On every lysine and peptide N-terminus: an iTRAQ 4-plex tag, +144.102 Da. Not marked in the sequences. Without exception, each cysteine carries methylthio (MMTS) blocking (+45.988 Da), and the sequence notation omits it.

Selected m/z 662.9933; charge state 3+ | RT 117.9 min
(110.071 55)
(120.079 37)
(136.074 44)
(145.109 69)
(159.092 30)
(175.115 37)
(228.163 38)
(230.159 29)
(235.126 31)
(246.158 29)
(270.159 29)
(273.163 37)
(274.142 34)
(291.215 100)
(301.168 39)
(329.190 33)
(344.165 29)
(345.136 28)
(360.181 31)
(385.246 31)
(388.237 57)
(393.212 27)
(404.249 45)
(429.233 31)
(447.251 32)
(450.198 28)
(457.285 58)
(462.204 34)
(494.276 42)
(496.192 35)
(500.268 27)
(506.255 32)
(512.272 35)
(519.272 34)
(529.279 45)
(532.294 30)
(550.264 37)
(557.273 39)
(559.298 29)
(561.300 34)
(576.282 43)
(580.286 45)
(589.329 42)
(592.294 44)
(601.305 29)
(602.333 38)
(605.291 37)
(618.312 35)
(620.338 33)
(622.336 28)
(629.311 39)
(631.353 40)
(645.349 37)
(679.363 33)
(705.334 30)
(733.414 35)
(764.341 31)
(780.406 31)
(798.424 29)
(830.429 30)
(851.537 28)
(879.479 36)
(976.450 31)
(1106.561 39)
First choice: M(+15.99)QVGFIGLGQM(+15.99)GSGMAAR
Confidence: 75%
Other possibilities: M(+15.99)QVGFIGLGQMGSGM(+15.99)AAR [15%]
The site of the modification is ambiguous.
Species: Acidithiobacillus ferrooxidans
Ions assigned for the first candidate: 120.079 = Imm-F | 145.109 = cleaved tag | 175.115 = y1 | 246.158 = y2 | 519.272 = b3 | 576.282 = b4 | 592.294 = y6

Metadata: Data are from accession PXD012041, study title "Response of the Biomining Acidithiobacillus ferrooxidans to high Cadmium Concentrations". This one is from Acidithiobacillus ferrooxidans ATCC 53993. Experimental condition: strain: ATCC 53993; material: cells; itraq mix: control (114), adapted to 100 mM CdSO4 (115), 60 min shock in 75 mM CdSO4 (116). The digestion used trypsin. MS used: TripleTOF 5600.